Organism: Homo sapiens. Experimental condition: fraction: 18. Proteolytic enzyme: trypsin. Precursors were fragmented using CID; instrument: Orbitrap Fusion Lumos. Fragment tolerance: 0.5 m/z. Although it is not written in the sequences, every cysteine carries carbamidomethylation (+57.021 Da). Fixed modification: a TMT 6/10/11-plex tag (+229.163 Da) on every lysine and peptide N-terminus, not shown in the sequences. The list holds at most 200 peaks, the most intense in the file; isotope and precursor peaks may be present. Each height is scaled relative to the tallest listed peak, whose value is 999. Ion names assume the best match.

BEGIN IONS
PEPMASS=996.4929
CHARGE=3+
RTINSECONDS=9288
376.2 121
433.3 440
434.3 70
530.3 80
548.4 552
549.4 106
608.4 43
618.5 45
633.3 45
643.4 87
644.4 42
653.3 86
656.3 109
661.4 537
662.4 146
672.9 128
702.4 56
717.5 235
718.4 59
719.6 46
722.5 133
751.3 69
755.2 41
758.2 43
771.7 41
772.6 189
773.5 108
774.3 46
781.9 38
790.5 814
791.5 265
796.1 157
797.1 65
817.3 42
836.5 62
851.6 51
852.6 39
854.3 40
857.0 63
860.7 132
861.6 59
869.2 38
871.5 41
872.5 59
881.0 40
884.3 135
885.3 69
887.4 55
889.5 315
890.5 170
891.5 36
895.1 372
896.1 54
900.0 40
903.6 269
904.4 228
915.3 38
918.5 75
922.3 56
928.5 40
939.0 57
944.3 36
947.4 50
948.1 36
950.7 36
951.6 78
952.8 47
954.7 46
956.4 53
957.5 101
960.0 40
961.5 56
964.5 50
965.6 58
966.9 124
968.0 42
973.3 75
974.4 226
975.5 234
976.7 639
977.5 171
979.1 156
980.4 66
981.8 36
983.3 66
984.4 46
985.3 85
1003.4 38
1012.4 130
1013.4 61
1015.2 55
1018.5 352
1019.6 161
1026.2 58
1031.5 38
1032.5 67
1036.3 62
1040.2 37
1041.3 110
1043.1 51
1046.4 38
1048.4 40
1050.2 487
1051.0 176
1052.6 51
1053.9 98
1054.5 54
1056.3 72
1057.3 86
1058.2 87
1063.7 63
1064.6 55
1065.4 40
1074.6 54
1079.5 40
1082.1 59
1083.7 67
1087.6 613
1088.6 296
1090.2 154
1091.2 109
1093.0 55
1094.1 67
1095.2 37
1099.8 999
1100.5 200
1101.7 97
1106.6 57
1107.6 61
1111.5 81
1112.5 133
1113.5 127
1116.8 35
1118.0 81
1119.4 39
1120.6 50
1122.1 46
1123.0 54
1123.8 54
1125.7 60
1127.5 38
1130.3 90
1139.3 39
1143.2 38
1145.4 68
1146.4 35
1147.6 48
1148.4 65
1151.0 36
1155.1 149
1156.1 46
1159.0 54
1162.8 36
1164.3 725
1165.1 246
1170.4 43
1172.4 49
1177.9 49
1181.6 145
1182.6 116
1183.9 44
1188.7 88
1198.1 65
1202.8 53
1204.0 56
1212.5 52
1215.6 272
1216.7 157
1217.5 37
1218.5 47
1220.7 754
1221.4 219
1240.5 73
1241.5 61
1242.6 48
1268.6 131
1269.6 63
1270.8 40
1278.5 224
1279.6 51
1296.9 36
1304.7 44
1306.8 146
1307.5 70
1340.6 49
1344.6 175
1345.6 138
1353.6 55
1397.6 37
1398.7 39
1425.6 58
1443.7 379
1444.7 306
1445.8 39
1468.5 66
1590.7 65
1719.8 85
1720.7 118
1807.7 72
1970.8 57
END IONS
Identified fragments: 376.2 -> y1; 433.3 -> y2; 548.4 -> y3; 661.4 -> y4; 790.5 -> y5; 889.5 -> y6; 1018.5 -> y7; 1181.6 -> y8; 1268.6 -> y9; 1397.6 -> y10; 1043.1 -> y16^2+; 1107.6 -> y17^2+; 717.5 -> b4; 974.4 -> b7; 1087.6 -> b8; 1215.6 -> b9; 1344.6 -> b10; 672.9 -> b10^2+; 1443.7 -> b11; 722.5 -> b11^2+; 1590.7 -> b12; 796.1 -> b12^2+; 1719.8 -> b13; 860.7 -> b13^2+; 1050.2 -> b16^2+; 1099.8 -> b17^2+; 1164.3 -> b18^2+; 1220.7 -> b19^2+; 1278.5 -> b20^2+; 1306.8 -> b21^2+; 530.3 -> y3-18; 643.4 -> y4-18; 871.5 -> y6-18; 872.5 -> y6-17; 895.1 -> b14-18^2+; 976.7 -> b15-18^2+; 1155.1 -> b18-18^2+; 434.3 -> y2 iso1; 549.4 -> y3 iso1; 662.4 -> y4 iso1; 718.4 -> b4 iso1; 791.5 -> y5 iso1; 890.5 -> y6 iso1; 1019.6 -> y7 iso1; 1088.6 -> b8 iso1; 1182.6 -> y8 iso1; 1216.7 -> b9 iso1; 1269.6 -> y9 iso1; 1345.6 -> b10 iso1; 1398.7 -> y10 iso1; 1444.7 -> b11 iso1
First choice: LCDVGEAIQEVM(ox)ESYEVEIDGK [very strong, 99%]
Molecular formula: C122[13C]8H209N27[15N]2O46S2 | Calculated monoisotopic mass: 2986.4557 Da | Precursor error: +0.4 ppm | Explained intensity: 56% | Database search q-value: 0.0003 | Species: Homo sapiens | Precursor neutral mass: 2986.457 Da